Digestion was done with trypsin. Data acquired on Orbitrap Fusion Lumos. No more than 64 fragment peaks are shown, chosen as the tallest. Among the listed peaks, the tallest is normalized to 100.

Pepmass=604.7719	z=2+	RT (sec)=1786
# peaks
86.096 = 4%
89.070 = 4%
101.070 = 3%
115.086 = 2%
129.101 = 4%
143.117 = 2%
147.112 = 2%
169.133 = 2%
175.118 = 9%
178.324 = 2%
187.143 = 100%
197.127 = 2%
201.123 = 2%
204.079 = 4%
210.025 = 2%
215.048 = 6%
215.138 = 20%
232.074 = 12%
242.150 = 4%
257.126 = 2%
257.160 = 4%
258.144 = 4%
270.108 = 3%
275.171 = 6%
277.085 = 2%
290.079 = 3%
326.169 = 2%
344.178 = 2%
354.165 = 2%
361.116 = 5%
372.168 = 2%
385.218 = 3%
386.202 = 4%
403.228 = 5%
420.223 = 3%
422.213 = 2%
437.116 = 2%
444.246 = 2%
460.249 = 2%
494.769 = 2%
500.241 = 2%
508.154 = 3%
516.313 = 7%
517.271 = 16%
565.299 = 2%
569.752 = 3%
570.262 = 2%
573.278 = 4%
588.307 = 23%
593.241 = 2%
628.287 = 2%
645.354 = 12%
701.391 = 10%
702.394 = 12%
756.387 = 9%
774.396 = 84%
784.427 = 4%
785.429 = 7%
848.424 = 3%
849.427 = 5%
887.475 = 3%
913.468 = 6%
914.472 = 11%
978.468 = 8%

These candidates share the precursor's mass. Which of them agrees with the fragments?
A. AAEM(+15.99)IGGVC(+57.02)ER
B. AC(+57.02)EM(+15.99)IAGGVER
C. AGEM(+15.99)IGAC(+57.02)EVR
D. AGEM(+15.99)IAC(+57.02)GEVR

AC(+57.02)EM(+15.99)IAGGVER, listed as B.

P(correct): 99%
Peaks accounted for:
m/z 588.307: y6
m/z 517.271: y5
m/z 232.074: b2
m/z 701.391: y7
m/z 175.118: y1
m/z 913.468: y9-64
m/z 361.116: b3
m/z 403.228: y3
m/z 86.096: immonium L/I
m/z 386.202: y3-17
m/z 242.150: internal IAG
m/z 784.427: y8-64
m/z 204.079: a2
m/z 508.154: b4
m/z 385.218: y3-18
m/z 848.424: y8
m/z 437.116: internal C(+57.02)EM(+15.99)
m/z 460.249: y4
m/z 500.241: y5-17